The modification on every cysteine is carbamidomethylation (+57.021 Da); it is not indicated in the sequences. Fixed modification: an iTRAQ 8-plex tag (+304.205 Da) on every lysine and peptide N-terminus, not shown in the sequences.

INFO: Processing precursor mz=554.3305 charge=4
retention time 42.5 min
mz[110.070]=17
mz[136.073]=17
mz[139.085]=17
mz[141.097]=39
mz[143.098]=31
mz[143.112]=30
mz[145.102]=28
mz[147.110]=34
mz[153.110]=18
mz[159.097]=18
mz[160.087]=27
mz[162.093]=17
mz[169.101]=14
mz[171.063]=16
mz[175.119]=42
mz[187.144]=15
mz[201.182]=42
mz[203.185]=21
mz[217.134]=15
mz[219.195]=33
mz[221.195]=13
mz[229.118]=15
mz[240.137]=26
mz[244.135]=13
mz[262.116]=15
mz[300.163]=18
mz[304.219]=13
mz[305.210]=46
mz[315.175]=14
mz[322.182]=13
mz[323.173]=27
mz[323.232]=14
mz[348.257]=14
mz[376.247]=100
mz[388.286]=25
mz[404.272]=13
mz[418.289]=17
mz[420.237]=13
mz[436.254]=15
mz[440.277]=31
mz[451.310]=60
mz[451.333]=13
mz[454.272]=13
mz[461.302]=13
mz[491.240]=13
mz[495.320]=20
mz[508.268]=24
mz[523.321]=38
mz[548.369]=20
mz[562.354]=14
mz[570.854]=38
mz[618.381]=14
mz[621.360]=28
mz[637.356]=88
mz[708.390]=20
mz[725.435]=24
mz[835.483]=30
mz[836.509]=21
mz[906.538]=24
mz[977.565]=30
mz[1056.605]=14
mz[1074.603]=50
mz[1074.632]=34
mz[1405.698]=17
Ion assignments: 175.119 y1 | 322.182 y2 | 508.268 y3 | 621.360 y4 | 835.483 y6 | 977.565 y8 | 1074.603 y9 | 376.247 b1 | 523.321 b2 | 637.356 b3 | 708.390 b4 | 570.854 b5²⁺ | 491.240 y3-NH3 | 1056.605 y9-H2O | 348.257 a1 | 495.320 a2 | 305.210 cleaved tag
Call: AFNAKPAATIIWFR - 99%
Molecular formula: C92[13C]14H164N26[15N]2O23
Error: -0.3 ppm
Share of listed intensity explained: 38%
Protein match: Kin of IRRE-like protein 1 (Kirrel1, Q80W68)
Location: 177-190

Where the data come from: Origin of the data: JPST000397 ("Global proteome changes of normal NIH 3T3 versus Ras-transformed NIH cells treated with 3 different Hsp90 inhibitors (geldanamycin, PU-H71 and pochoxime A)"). Taxon: Mus musculus. Sample details: material: cultured fibroblast cells; time: 24 h treatment; medium: DMEM with 10% fetal bovine serum; mixed in run: normal NIH-3T3 and Ras-transformed NIH-3T3 cells treated with vehicle (DMSO), geldanamycin, PU-H71 or pochoxime A. The digesting enzyme was trypsin. The data come from TripleTOF 5600.